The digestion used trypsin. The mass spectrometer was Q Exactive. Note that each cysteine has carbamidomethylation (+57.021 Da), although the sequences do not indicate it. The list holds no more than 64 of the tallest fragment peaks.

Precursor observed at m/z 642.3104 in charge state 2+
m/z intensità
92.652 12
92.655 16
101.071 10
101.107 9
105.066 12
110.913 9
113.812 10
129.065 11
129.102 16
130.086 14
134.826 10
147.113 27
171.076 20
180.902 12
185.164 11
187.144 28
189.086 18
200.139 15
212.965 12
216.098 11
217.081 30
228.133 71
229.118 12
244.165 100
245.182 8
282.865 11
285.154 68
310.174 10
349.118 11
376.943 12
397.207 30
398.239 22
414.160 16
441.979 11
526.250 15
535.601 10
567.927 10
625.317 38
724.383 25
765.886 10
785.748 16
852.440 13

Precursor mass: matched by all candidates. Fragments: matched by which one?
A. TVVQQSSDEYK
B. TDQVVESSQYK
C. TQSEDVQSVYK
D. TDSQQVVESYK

Pick D, TDSQQVVESYK.

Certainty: near certain
Assignments: {"101.07": "immonium Q", "101.11": "immonium K", "129.10": "y1-H2O", "130.09": "y1-NH3", "147.11": "y1", "189.09": "a2", "217.08": "b2", "310.17": "y2", "397.21": "y3", "414.16": "b4-H2O", "526.25": "y4", "625.32": "y5", "724.38": "y6", "852.44": "y7"}